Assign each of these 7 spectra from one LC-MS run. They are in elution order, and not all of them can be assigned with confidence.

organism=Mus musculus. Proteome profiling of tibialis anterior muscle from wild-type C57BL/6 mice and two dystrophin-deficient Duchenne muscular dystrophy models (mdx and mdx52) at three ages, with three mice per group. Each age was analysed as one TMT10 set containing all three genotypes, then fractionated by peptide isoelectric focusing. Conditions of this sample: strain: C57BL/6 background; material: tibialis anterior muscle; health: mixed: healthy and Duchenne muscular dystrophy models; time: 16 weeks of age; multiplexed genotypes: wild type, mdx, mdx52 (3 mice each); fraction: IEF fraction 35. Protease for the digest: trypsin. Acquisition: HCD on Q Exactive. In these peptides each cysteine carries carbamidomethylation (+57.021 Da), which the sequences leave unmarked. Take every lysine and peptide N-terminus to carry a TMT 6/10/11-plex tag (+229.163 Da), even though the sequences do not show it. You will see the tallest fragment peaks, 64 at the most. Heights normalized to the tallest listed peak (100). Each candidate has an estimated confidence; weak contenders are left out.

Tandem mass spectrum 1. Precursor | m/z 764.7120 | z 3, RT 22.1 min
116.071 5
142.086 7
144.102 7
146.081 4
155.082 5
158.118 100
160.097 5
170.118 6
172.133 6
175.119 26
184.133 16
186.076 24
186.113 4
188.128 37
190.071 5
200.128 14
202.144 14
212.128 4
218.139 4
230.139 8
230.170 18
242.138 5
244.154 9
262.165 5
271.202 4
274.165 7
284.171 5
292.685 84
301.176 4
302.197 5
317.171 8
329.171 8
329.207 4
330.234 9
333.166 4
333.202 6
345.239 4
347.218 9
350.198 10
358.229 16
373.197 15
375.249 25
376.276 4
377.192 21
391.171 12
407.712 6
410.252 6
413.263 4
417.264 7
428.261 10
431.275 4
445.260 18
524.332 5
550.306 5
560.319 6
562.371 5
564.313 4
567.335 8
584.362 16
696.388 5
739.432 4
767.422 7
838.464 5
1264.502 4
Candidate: QSPPGAAGEGPGGADDDGPVRR
P(correct): 0.90
Other possibilities: none close
Modifications: only the fixed ones
Calculated monoisotopic mass: 2291.1093 Da
Bonds covered: 9 of 21
Labelled peaks: {"y1": 175.119, "y5": 584.362, "y5(2+)": 292.685, "y6(2+)": 350.198, "y7(2+)": 407.712, "b1": 358.229, "b2": 445.260, "b5": 696.388, "b6": 767.422, "b7": 838.464, "y3-NH3": 413.263, "y5-NH3": 567.335, "y5-NH3(2+)": 284.171, "a1": 330.234, "a2": 417.264, "a6": 739.432, "int GPVR": 410.252, "intact tag": 230.170}

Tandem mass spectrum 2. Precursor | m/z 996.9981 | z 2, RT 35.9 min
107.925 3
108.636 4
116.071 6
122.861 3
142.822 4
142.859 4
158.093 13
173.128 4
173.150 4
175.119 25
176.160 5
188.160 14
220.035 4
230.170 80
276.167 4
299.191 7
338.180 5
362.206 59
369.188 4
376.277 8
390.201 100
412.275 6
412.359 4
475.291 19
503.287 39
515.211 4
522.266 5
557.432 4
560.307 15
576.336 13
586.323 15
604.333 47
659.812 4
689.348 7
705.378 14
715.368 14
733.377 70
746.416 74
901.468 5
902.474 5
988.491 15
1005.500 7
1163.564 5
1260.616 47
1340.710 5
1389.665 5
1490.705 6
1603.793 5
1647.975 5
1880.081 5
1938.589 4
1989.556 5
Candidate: CLTEPASGSDAASIQTR
P(correct): 0.99
Other possibilities: none close
Modifications: only the fixed ones
Calculated monoisotopic mass: 1991.9785 Da
Bonds covered: 11 of 16
Labelled peaks: {"y1": 175.119, "y2": 276.167, "y7": 746.416, "y10": 1005.500, "y12": 1163.564, "y13": 1260.616, "y15": 1490.705, "y16": 1603.793, "b1": 390.201, "b2": 503.287, "b3": 604.333, "b4": 733.377, "b6": 901.468, "b7": 988.491, "b12": 1389.665, "y1-NH3": 158.093, "b3-H2O": 586.323, "b4-H2O": 715.368, "a1": 362.206, "a2": 475.291, "a3": 576.336, "a4": 705.378, "int PASGSD": 515.211, "intact tag": 230.170, "b6+i": 902.474}

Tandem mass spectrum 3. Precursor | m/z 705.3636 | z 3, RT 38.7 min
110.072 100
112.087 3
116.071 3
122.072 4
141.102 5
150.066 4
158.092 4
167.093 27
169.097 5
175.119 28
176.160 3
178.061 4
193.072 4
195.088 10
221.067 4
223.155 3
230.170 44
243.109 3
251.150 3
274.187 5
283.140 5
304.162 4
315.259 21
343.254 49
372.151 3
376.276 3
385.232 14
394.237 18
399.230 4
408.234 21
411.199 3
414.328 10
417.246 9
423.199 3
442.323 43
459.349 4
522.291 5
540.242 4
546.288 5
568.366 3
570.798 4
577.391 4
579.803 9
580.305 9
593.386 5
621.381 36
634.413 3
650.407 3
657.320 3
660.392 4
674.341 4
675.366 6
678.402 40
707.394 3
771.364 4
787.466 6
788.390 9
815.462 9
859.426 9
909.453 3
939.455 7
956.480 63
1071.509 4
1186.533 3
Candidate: no peptide assigned

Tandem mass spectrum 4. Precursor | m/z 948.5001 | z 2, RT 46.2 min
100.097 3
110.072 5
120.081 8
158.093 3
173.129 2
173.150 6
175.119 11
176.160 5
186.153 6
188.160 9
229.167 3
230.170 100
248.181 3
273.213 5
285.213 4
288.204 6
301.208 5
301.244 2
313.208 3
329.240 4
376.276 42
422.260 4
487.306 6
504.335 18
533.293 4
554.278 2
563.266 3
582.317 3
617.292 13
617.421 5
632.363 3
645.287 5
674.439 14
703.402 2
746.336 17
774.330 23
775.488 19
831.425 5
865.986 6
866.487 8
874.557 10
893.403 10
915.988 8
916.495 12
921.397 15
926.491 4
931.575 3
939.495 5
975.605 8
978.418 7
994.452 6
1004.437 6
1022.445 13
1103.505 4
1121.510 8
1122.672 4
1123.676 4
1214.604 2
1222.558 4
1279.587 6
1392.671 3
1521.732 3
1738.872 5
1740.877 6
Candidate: AD[Dehydrated]SCEFTVTGLQK
P(correct): 0.75
Other possibilities: ADS[Dehydrated]CEFTVTGLQK - 0.10
Labelled peaks for the first candidate: {"y1": 376.276, "y2": 504.335, "y3": 617.421, "y4": 674.439, "y5": 775.488, "y6": 874.557, "y7": 975.605, "y8": 1122.672, "b1": 301.208, "b4": 645.287, "b5": 774.330, "b6": 921.397, "b7": 1022.445, "b8": 1121.510, "b9": 1222.558, "b10": 1279.587, "b11": 1392.671, "y2-NH3": 487.306, "b7-H2O": 1004.437, "b8-H2O": 1103.505, "a1": 273.213, "a4": 617.292, "a5": 746.336, "a6": 893.403, "a7": 994.452, "precursor-H2O(2+)": 939.495, "immonium F": 120.081, "intact tag": 230.170, "y8+i": 1123.676}

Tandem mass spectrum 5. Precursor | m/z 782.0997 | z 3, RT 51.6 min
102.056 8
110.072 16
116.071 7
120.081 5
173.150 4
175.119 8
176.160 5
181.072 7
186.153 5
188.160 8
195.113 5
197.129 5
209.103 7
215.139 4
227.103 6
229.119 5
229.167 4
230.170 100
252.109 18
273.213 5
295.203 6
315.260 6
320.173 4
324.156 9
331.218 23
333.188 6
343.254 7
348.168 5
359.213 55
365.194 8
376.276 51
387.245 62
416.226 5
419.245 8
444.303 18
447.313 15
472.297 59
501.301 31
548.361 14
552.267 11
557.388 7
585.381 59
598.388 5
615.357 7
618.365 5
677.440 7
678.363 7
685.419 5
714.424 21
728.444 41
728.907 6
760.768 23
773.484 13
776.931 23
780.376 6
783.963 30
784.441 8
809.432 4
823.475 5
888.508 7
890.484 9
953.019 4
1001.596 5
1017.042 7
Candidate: EILE[Methyl]PPEIDLDASM[Oxidation]RK
P(correct): 0.15
Other possibilities: EILEPPE[Methyl]IDLDASM[Oxidation]RK - 0.15
Labelled peaks for the first candidate: {"y1": 376.276, "y5(2+)": 419.245, "b1": 359.213, "b2": 472.297, "b3": 585.381, "b4": 728.444, "y5-CH4SO": 773.484, "y5-CH4SO(2+)": 387.245, "y6-CH4SO": 888.508, "y7-CH4SO": 1001.596, "a1": 331.218, "a2": 444.303, "a3": 557.388, "precursor-CH4SO(3+)": 760.768, "int PPE": 324.156, "int PPEID": 552.267, "immonium E": 102.056, "intact tag": 230.170}

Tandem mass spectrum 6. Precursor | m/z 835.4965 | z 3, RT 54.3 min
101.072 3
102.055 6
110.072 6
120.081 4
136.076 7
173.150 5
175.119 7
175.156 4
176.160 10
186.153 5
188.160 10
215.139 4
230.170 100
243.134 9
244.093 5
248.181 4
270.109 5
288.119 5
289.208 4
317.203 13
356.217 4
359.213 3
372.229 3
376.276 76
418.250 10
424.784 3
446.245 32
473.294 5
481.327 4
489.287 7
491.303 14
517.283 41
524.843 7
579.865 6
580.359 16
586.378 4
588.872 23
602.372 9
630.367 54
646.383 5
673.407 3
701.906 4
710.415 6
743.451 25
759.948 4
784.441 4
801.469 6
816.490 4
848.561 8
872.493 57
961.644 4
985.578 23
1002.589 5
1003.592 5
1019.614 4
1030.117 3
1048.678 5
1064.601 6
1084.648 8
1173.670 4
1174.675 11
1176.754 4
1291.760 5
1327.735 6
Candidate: SEALLELVQDQSLKDK as its M+1 isotope
P(correct): 0.99
Other possibilities: none close
Modifications: only the fixed ones
Calculated monoisotopic mass: 2502.4514 Da
Bonds covered: 15 of 15
Labelled peaks: {"y1": 376.276, "y2": 491.303, "y3": 848.561, "y3(2+)": 424.784, "y4": 961.644, "y4(2+)": 481.327, "y5": 1048.678, "y5(2+)": 524.843, "y6(2+)": 588.872, "y7": 1291.760, "y7(2+)": 646.383, "y8(2+)": 710.415, "y9(2+)": 759.948, "y10(2+)": 816.490, "b1": 317.203, "b2": 446.245, "b3": 517.283, "b4": 630.367, "b5": 743.451, "b6": 872.493, "b7": 985.578, "b8": 1084.648, "b10": 1327.735, "b15(2+)": 1064.601, "y2-H2O": 473.294, "y6-H2O(2+)": 579.865, "y6-NH3(2+)": 580.359, "y8-NH3(2+)": 701.906, "a1": 289.208, "a2": 418.250, "a3": 489.287, "a4": 602.372, "int LE-CO": 215.139, "int LE": 243.134, "int QD": 244.093, "int LLE": 356.217, "int LKD": 586.378, "int SLKD": 673.407, "immonium Q": 101.072, "immonium E": 102.055, "intact tag": 230.170}

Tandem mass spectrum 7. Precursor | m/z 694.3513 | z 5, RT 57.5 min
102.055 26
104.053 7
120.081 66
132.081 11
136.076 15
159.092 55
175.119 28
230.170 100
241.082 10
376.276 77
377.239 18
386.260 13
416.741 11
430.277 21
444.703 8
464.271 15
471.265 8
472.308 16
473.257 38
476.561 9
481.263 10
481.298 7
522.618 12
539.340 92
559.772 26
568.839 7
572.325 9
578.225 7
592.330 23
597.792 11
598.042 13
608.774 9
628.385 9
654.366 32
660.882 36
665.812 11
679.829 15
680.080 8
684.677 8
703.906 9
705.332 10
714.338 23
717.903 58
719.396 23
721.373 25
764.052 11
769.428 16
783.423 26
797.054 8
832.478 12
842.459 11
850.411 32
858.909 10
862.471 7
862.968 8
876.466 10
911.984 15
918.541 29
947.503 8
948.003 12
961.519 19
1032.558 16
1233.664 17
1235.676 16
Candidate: FSQEEIKNMWAAFPPDVGGNVDYK with a calcium ion in place of two protons (+37.947 Da) (unlocalised)
P(correct): 0.90
Other possibilities: none close
Labelled peaks: {"y1": 376.276, "y2": 539.340, "y3": 654.366, "y10(2+)": 665.812, "y11(2+)": 714.338, "y14(2+)": 858.909, "b1": 377.239, "b2": 464.271, "b3": 592.330, "b4": 721.373, "b5": 850.411, "b7(2+)": 660.882, "b8(2+)": 717.903, "b9(2+)": 783.423, "b10(2+)": 876.466, "b11(2+)": 911.984, "b12(2+)": 947.503, "y9-NH3(2+)": 608.774, "y11-H2O(2+)": 705.332, "int KN": 472.308, "immonium E": 102.055, "immonium M": 104.053, "immonium F": 120.081, "immonium Y": 136.076, "immonium W": 159.092, "intact tag": 230.170, "b12(2+)+i": 948.003}